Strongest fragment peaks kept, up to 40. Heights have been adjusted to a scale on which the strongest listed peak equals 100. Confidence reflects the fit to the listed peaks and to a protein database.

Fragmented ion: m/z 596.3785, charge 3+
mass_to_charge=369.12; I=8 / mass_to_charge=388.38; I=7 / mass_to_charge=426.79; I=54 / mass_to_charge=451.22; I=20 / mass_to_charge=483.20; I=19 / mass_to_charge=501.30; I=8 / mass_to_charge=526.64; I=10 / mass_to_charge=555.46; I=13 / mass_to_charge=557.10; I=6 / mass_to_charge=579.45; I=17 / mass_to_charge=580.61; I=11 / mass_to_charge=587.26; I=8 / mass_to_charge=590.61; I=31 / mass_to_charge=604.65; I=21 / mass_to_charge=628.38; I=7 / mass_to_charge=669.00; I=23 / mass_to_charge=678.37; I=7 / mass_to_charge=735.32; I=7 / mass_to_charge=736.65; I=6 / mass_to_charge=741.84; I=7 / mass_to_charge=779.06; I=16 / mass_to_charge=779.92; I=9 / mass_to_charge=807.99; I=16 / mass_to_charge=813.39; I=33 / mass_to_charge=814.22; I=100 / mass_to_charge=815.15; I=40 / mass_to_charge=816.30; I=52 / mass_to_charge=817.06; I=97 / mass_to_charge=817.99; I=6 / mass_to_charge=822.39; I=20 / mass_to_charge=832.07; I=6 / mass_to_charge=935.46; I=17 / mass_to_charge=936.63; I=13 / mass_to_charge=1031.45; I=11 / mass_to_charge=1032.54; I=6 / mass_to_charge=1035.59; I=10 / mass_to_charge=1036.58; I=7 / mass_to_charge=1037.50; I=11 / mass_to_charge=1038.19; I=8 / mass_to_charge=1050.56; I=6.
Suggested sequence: (+304.21)-K(+304.21)DLSGVQK(+304.21) - high, 99%
Mods: a TMTpro tag on the N-terminus, a TMTpro tag on K1 and a TMTpro tag on K8 | Elemental formula: C61[13C]21H142N14[15N]6O22 | Monoisotopic mass: 1786.1134 Da | Explained intensity: 37% | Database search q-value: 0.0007 | Observed mass: 1786.114 Da | Residues whose order the peaks leave open: none
Peak annotations:
451.22: y1
579.45: y2
678.37: y3
735.32: y4
822.39: y5
935.46: y6
1050.56: y7
369.12: b1(2+)
426.79: b2(2+)
483.20: b3(2+)
526.64: b4(2+)
555.46: b5(2+)
604.65: b6(2+)
669.00: b7(2+)
590.61: p-18(3+)
936.63: y6 13C

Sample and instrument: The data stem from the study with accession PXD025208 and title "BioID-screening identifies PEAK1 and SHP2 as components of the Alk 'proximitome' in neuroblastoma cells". The sample was taken from Homo sapiens. Experimental condition: strain: neuroblastoma cell line expressing inducible ALK-BirA*; material: cells; extract: streptavidin pull-down of biotinylated proteins. The sample was digested using trypsin. MS/MS on Orbitrap Fusion Lumos, fragmentation by CID. Expect fragment mass errors of up to 0.5 m/z.